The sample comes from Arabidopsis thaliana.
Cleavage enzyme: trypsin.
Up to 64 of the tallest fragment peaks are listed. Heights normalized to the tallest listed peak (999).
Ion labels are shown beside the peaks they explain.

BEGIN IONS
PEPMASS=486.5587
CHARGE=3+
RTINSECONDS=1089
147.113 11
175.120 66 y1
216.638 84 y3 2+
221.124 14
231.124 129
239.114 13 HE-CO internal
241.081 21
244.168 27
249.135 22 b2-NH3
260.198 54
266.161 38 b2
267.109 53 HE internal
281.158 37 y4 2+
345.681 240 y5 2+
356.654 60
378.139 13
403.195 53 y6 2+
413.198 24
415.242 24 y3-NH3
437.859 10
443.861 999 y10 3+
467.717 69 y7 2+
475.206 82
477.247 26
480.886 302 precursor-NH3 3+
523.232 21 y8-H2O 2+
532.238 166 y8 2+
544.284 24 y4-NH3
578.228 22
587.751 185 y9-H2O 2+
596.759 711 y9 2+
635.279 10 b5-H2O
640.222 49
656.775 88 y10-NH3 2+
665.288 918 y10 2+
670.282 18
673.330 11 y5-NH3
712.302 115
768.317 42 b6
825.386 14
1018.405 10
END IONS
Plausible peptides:
#1 KHEEEDEETRR, 99%
Elemental formula: C57H92N20O25
Monoisotopic mass: 1456.6542 Da
Share of listed intensity explained: 86%
Bonds covered: 9 of 10
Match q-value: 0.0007
Observed mass: 1456.654 Da
Order taken from the database: T9-R10